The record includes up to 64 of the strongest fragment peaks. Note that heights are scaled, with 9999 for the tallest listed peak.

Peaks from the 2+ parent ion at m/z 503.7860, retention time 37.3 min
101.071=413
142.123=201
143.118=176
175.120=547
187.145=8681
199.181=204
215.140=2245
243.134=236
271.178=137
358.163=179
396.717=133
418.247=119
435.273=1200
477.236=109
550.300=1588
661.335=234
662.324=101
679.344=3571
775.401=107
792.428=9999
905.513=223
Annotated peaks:
  175.120 y1 +R
  435.273 y3 +FL
  550.300 y4 +D
  679.344 y5 +E
  792.428 y6 +I
  396.717 y6 2+
  905.513 y7 +I
  215.140 b2 +TI
  271.178 y2-NH3
  418.247 y3-NH3
  661.335 y5-H2O
  775.401 y6-NH3
  187.145 a2
  243.134 internal IE
  358.163 internal IED
Possible identities: {"TIIEDFLR": 0.99}
Mods: none | Calculated monoisotopic mass: 1005.5495 Da | Matched intensity: 96% | Bond coverage: 6 of 7 | Order taken from the database: F6-L7

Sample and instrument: The study covers Nitratidesulfovibrio vulgaris str. Hildenborough and Methanococcus maripaludis S2. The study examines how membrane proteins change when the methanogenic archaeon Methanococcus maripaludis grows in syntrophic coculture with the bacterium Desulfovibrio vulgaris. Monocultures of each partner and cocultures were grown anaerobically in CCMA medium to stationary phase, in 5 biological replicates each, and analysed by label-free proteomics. Experimental condition: material: whole cells; medium: CCMA medium, anaerobic, 37 °C; time: stationary phase. The proteins underwent trypsin digestion. Run on Orbitrap Exploris 480, fragmented with HCD.